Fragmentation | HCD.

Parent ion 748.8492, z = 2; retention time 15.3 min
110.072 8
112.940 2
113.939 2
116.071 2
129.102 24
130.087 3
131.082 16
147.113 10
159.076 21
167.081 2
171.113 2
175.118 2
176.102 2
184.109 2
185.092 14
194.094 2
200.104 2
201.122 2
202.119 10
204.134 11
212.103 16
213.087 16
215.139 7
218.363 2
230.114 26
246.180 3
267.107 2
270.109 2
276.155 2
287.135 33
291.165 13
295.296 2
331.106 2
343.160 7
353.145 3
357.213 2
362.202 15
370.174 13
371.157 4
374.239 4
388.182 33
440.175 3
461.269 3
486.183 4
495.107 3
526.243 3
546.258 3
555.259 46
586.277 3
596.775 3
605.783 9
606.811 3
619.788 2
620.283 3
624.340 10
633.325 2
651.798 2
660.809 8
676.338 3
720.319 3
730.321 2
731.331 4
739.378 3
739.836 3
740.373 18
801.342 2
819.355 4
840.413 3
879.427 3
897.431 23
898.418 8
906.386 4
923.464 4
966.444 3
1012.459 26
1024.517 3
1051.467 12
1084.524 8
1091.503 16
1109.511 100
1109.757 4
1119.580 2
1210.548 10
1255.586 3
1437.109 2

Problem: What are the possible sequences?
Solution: SAQTPN(deam)GTDYVASGK
Certainty: 0.99

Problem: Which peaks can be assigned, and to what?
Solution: y1-H2O at 129.102; y1-NH3 at 130.087; a2 at 131.082; y1 at 147.113; b2 at 159.076; int. VA at 171.113; int. PN(deam)-CO at 185.092; int. AQ at 200.104; int. QT-CO at 202.119; y2 at 204.134; int. QT-H2O at 212.103; int. PN(deam) at 213.087; int. QT at 230.114; b3-NH3 at 270.109; b3 at 287.135; y3 at 291.165; y4 at 362.202; b4-H2O at 370.174; b4-NH3 at 371.157; b4 at 388.182; y5 at 461.269; int. PN(deam)GTD at 486.183; y11-H2O²⁺ at 546.258; y11²⁺ at 555.259; y12-H2O²⁺ at 596.775; y12²⁺ at 605.783; y6 at 624.340; y13-H2O²⁺ at 660.809; p-H2O²⁺ at 739.836; y8 at 840.413; y9-H2O at 879.427; y9 at 897.431; y10 at 1012.459; y11-H2O at 1091.503; y11 at 1109.511; y12 at 1210.548

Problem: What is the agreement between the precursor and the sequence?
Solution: Theory gives m/z 748.8468; the error is then +3.2 ppm.